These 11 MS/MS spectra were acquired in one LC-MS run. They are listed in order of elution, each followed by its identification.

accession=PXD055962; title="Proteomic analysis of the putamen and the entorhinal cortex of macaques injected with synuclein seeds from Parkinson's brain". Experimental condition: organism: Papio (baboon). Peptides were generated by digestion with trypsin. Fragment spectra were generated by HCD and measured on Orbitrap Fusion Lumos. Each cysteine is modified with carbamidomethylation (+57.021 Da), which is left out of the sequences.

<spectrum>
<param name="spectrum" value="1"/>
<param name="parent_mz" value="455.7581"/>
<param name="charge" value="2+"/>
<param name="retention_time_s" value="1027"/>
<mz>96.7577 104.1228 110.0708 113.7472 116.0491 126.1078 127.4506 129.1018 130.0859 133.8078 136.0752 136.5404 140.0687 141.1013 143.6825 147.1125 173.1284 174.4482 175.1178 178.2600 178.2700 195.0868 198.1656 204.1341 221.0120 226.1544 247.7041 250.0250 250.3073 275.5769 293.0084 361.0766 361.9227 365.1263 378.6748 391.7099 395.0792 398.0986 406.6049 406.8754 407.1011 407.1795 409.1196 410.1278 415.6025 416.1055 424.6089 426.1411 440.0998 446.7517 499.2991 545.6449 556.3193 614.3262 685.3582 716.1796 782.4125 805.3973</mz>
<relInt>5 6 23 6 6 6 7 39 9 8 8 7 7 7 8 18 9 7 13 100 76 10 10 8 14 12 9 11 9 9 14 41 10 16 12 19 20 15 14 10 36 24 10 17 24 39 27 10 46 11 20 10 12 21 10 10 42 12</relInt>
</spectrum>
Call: KPADIPNR [90%]
Marked peaks: 175.12 [y1], 226.15 [b2], 391.71 [y7++], 446.75 [precursor-H2O++], 499.30 [y4], 614.33 [y5], 685.36 [y6], 782.41 [y7]

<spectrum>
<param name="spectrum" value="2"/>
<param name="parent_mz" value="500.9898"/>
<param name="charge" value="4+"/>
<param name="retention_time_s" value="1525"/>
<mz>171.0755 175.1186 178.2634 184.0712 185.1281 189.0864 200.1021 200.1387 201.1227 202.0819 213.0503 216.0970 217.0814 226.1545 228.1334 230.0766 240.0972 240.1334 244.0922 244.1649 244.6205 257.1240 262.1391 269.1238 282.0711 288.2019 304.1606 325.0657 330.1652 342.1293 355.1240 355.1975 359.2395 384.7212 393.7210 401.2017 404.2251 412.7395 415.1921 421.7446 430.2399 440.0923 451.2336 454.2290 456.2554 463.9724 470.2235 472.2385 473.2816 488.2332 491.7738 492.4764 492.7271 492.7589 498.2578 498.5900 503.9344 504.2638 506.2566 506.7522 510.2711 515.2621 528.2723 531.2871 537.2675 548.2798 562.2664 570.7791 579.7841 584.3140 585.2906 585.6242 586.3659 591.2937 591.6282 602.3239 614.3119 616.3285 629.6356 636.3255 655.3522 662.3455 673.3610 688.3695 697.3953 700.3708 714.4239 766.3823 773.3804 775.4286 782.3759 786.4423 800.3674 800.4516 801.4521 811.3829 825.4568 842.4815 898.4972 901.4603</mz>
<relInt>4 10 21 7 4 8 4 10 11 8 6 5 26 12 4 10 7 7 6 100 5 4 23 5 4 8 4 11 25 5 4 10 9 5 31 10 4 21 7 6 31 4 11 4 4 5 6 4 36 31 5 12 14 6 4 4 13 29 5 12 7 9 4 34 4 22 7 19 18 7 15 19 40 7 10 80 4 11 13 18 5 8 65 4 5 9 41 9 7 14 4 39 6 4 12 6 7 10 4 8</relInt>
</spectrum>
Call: NDEDQKIEQDGIKPEDK [99%]
Marked peaks: 202.08 [a2], 213.05 [b2-NH3], 230.08 [b2], 244.62 [y4++], 262.14 [y2], 342.13 [internal-PED], 355.20 [internal-KPE], 393.72 [y7++], 451.23 [y8++], 470.22 [y4-H2O], 488.23 [y4], 506.26 [y9-H2O++], 506.75 [y9-NH3++], 515.26 [y9++], 548.28 [y14+++], 570.78 [y10-H2O++], 579.78 [y10++], 591.29 [y15+++], 591.63 [y15+++ M+1], 616.33 [y5], 629.64 [y16+++], 636.33 [y11++], 700.37 [y12++], 901.46 [y8]
Further peaks fit a co-eluting peptide: TDLAATPASR (2+, m/z 501.76): 175.12 [y1], 217.08 [b2], 330.17 [b3], 401.20 [b4], 430.24 [y4], 472.24 [b5], 531.29 [y5], 602.32 [y6], 673.36 [y7], 786.44 [y8]

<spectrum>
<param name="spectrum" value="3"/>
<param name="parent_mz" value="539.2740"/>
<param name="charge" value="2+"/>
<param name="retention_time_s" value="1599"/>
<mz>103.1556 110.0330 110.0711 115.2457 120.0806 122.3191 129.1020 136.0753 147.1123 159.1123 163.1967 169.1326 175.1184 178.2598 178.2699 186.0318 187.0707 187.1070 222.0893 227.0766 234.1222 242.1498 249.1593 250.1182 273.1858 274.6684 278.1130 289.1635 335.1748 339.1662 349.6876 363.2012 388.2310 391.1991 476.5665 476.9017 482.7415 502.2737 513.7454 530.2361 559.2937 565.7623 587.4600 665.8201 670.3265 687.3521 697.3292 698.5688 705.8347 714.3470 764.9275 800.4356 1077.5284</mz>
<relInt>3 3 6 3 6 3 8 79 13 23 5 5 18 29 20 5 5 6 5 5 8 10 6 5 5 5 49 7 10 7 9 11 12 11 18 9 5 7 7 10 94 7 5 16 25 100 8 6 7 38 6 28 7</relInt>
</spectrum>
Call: GGYLQGNVNR [99%]
Marked peaks: 136.08 [Imm-Y], 175.12 [y1], 242.15 [internal-LQ], 250.12 [a3], 278.11 [b3], 289.16 [y2], 363.20 [a4], 388.23 [y3], 391.20 [b4], 502.27 [y4], 559.29 [y5], 670.33 [y6-NH3], 687.35 [y6], 800.44 [y7]

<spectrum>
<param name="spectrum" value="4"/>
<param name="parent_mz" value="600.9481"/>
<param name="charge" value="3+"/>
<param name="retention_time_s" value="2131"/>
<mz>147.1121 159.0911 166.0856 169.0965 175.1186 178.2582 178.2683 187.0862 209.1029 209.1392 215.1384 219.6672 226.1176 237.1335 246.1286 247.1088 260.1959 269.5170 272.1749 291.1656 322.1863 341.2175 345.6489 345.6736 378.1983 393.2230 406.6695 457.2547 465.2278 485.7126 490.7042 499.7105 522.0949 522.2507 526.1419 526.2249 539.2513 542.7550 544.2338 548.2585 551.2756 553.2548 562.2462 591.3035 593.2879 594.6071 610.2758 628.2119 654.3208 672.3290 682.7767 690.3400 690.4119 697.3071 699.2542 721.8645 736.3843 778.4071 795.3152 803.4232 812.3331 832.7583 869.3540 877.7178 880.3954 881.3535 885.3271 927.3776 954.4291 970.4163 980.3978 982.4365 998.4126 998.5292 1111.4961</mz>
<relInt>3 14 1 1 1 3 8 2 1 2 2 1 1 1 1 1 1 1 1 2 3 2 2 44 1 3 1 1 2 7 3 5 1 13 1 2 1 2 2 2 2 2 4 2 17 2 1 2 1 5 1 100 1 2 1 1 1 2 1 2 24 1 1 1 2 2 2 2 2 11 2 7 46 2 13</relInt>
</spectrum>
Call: LAHACGSDWIPAGSSGSK [99%]
Marked peaks: 147.11 [y1], 159.09 [Imm-W], 169.10 [internal-PA], 209.10 [internal-AH], 226.12 [internal-PAG], 291.17 [y3], 322.19 [b3], 345.67 [y8++], 378.20 [y4], 393.22 [b4], 406.67 [b8++], 465.23 [y5], 490.70 [b9-H2O++], 499.71 [b9++], 522.25 [y6], 553.25 [b5], 593.29 [y7], 610.28 [b6], 672.33 [y8-H2O], 690.34 [y8], 697.31 [b7], 803.42 [y9], 812.33 [b8], 970.42 [a9], 980.40 [b9-H2O], 998.41 [b9], 1111.50 [b10]

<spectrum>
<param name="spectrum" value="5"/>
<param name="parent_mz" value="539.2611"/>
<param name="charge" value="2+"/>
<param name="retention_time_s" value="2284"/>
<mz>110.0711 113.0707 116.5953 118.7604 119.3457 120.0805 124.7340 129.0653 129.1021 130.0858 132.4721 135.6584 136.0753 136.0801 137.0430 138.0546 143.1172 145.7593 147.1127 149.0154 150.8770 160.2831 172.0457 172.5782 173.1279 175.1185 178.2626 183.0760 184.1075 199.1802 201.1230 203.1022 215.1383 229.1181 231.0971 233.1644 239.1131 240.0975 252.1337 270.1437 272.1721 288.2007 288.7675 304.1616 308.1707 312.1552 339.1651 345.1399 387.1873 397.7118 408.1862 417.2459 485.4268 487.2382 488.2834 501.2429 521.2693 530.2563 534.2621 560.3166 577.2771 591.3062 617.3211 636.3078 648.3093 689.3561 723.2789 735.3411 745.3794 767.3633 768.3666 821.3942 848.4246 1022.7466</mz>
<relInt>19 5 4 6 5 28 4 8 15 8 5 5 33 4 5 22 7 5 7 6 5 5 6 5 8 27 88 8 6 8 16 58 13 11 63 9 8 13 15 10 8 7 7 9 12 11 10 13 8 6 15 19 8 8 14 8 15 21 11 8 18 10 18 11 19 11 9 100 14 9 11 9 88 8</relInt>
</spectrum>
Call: QQMLCLER [90%]
Marked peaks: 175.12 [y1], 239.11 [b2-H2O], 240.10 [b2-NH3], 304.16 [y2], 417.25 [y3], 501.24 [b4], 530.26 [precursor-H2O++], 577.28 [y4], 821.39 [y6]

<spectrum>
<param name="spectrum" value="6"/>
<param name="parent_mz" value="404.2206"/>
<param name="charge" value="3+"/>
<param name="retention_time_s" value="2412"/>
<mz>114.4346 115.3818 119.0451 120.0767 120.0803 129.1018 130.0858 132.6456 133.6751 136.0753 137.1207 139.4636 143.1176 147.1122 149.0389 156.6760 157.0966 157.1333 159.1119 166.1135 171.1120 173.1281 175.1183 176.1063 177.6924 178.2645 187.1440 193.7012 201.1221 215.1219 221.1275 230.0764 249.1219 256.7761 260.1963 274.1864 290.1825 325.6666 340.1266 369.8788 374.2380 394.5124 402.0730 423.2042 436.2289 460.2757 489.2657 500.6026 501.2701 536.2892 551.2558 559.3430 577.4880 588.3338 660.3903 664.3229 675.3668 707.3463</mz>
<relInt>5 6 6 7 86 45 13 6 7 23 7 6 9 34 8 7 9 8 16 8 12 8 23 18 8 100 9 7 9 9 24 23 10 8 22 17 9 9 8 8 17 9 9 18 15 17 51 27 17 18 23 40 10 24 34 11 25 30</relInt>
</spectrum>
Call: KYMLSVDNLK [99%]
Marked peaks: 129.10 [y1-H2O], 130.09 [y1-NH3], 136.08 [Imm-Y], 147.11 [y1], 260.20 [y2], 374.24 [y3], 423.20 [b3], 489.27 [y4], 536.29 [b4], 588.33 [y5], 675.37 [y6]

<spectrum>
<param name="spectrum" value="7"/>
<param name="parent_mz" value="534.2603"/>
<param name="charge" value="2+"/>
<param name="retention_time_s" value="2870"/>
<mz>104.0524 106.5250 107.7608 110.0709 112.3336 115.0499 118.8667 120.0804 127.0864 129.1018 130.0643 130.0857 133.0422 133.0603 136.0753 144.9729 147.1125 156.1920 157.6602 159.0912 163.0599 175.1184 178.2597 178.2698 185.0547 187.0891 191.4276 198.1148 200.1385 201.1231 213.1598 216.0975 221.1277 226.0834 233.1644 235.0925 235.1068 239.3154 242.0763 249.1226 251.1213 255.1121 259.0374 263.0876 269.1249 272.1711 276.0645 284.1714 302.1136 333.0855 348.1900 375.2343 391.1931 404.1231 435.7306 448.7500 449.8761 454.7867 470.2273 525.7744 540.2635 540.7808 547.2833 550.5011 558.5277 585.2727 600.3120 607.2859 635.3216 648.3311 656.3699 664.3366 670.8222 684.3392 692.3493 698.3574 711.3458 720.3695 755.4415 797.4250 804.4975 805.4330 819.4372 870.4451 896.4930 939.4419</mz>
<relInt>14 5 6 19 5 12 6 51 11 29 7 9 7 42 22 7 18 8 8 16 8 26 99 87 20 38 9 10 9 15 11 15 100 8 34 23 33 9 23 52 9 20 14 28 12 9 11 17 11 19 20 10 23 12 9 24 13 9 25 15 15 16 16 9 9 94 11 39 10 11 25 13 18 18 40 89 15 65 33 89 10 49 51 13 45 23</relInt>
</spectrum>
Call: MMIGGFFHK [90%]
Marked peaks: 104.05 [Imm-M], 110.07 [Imm-H], 120.08 [Imm-F], 129.10 [y1-H2O], 130.09 [y1-NH3], 147.11 [y1], 235.09 [a2], 263.09 [b2], 284.17 [y2], 692.35 [y6], 805.43 [y7]

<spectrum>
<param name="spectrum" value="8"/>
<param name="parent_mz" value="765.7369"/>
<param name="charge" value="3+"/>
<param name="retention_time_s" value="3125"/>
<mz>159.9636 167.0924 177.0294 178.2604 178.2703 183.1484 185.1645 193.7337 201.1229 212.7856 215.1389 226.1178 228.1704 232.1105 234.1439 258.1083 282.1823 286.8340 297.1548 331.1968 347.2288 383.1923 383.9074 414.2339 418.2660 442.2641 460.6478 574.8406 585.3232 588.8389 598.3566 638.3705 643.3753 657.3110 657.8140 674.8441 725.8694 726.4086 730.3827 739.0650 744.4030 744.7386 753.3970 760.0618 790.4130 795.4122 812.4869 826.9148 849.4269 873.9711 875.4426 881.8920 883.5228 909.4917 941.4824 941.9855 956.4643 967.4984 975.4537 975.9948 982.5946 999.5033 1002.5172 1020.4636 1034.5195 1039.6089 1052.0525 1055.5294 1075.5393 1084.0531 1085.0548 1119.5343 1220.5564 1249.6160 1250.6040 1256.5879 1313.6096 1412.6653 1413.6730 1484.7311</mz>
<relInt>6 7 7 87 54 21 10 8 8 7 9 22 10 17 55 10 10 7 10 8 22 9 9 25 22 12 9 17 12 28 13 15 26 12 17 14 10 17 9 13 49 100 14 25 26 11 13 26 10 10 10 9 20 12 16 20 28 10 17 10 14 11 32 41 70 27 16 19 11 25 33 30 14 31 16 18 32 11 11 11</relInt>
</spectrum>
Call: KVADALTLAVGHVDDM(+15.99)PQALSK [99%]
Marked peaks: 201.12 [y4-NH3++], 215.14 [internal-LT], 226.12 [internal-PQ], 228.17 [b2], 234.14 [y2], 258.11 [internal-ADA], 282.18 [b3-NH3], 297.15 [internal-PQA], 347.23 [y3], 414.23 [b4], 418.27 [y4], 442.26 [b9++], 588.84 [b12++], 598.36 [b6], 638.37 [b13++], 643.38 [y6], 657.31 [y12++], 657.81 [y12++ M+1], 726.41 [y7-CH4SO], 744.40 [b15-H2O++], 753.40 [b15++], 760.06 [precursor-NH3+++], 790.41 [y7], 812.49 [b8], 826.91 [b16++], 849.43 [y16++], 875.44 [b17++], 883.52 [b9], 909.49 [y18-CH4SO++], 941.48 [y18++], 941.99 [y18++ M+1], 956.46 [y9-CH4SO], 982.59 [b10], 1002.52 [y20-CH4SO++], 1020.46 [y9], 1034.52 [y20++], 1039.61 [b11], 1052.05 [y21-CH4SO++], 1055.53 [y10-CH4SO], 1075.54 [y21-NH3++], 1084.05 [y21++], 1119.53 [y10], 1249.62 [y12-CH4SO], 1256.59 [y11], 1313.61 [y12], 1412.67 [y13], 1413.67 [y13 M+1]

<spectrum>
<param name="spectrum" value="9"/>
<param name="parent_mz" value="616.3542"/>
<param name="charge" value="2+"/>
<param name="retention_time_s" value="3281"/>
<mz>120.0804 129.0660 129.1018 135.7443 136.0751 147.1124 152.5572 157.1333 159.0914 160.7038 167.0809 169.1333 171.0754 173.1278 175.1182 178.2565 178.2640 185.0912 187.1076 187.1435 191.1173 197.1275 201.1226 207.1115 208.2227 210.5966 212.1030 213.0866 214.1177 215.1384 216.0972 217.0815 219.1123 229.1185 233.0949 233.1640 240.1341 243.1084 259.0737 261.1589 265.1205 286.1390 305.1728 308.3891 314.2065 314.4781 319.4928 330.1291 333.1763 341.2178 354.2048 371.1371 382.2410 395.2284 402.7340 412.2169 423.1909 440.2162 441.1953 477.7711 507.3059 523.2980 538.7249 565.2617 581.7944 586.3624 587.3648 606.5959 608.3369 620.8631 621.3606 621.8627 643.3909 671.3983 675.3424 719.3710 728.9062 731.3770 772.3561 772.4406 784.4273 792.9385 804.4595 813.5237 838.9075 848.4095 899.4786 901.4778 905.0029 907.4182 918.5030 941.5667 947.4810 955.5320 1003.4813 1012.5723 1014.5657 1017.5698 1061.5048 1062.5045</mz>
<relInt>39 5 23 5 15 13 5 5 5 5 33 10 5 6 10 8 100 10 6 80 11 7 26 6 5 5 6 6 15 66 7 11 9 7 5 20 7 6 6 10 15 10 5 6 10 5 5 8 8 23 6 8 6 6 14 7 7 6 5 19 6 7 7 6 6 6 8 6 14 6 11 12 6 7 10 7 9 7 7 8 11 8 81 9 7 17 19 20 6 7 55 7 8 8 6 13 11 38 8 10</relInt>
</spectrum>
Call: TLVNPVNVTFK [99%]
Marked peaks: 120.08 [Imm-F], 129.10 [y1-H2O], 147.11 [y1], 187.14 [a2], 197.13 [b2-H2O], 215.14 [b2], 314.21 [b3], 354.20 [y6++], 395.23 [y3], 402.73 [y7++], 608.34 [y5], 804.46 [y7], 901.48 [y8-NH3], 918.50 [y8], 1017.57 [y9]
Further peaks fit a co-eluting peptide: ADVVESWIGEK (2+, m/z 616.81): 286.14 [b3], 333.18 [y3], 719.37 [y6], 848.41 [y7], 947.48 [y8]

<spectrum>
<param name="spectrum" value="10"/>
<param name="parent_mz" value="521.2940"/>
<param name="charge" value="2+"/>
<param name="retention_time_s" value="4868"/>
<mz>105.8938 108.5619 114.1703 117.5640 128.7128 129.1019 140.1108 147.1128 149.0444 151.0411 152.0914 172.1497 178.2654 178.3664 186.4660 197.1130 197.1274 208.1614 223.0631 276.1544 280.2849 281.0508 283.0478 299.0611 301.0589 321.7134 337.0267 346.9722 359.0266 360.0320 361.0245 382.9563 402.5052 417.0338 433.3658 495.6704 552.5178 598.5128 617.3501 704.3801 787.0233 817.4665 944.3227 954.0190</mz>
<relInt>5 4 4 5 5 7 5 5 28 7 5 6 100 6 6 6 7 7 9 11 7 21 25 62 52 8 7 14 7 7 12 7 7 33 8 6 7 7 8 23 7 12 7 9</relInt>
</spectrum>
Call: (-17.03)-QLLSDLIEK [90%]
Marked peaks: 129.10 [y1-H2O], 147.11 [y1], 197.13 [a2], 276.15 [y2], 617.35 [y5], 704.38 [y6], 817.47 [y7]

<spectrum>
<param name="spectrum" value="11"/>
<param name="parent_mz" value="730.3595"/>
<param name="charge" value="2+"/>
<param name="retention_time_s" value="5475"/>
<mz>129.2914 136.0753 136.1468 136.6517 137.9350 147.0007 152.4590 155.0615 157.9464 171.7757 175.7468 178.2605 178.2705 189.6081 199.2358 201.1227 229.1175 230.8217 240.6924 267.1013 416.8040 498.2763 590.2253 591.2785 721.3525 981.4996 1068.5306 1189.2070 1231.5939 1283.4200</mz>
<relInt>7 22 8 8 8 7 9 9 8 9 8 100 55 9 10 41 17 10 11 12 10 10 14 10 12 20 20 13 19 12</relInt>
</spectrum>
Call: DIYSFLQDMSLK [90%]
Marked peaks: 136.08 [Imm-Y], 201.12 [a2], 229.12 [b2], 721.35 [y6], 981.50 [y8], 1068.53 [y9], 1231.59 [y10]